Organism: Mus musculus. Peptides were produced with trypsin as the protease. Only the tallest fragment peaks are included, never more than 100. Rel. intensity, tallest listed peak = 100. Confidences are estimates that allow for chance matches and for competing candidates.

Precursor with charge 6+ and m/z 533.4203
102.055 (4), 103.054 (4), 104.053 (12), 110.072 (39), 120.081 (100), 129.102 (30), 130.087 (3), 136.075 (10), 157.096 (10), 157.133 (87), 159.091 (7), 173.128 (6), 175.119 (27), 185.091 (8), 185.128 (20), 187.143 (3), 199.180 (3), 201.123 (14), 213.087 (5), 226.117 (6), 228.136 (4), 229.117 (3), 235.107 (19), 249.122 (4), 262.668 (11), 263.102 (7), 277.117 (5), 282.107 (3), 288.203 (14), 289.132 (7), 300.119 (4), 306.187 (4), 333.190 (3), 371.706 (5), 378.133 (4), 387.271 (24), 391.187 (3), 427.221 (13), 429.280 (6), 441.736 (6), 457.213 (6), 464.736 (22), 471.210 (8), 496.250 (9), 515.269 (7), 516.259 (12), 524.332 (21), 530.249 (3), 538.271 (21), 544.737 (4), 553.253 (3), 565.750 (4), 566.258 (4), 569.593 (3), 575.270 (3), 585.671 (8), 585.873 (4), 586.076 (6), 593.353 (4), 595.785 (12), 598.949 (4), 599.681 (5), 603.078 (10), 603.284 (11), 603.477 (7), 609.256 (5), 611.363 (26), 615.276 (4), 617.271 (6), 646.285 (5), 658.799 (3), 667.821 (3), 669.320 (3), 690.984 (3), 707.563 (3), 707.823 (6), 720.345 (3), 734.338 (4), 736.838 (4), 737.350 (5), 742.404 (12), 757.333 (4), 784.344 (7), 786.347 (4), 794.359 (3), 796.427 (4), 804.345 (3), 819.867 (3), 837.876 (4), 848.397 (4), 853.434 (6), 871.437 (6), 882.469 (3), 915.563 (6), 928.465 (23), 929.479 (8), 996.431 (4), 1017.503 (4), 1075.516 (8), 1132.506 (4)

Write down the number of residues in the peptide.
27 residues in total.

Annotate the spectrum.
102.06 is Imm-E, 104.05 is Imm-M, 110.07 is Imm-H, 120.08 is Imm-F, 157.10 is internal-SP-CO, 157.13 is a2, 173.13 is internal-IS-CO, 175.12 is y1, 185.09 is internal-SP, 185.13 is b2, 201.12 is internal-IS, 213.09 is internal-PD, 229.12 is internal-EV, 235.11 is internal-DF-CO, 249.12 is internal-FE-CO, 262.67 is y4²⁺, 263.10 is internal-DF, 277.12 is internal-FE, 282.11 is internal-SPD-H2O, 288.20 is y2, 300.12 is internal-SPD, 306.19 is y5²⁺, 371.71 is y6²⁺, 387.27 is y3, 427.22 is y7-H2O²⁺, 464.74 is y8²⁺, 524.33 is y4, 538.27 is y9²⁺, 593.35 is y5-H2O, 595.79 is y10²⁺, 598.95 is y15³⁺, 611.36 is y5, 669.32 is y11²⁺, 690.98 is y17³⁺, 742.40 is y6, 784.34 is y13²⁺, 848.40 is y14²⁺, 853.43 is y7-H2O, 871.44 is y7, 928.47 is y8

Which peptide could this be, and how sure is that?
AISPDKDNFHFEVKDDFDFGT[Formyl]MSHVIR - probable, 90%

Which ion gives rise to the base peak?
The annotation at m/z 120.081 is Imm-F, which stands for the immonium ion of phenylalanine.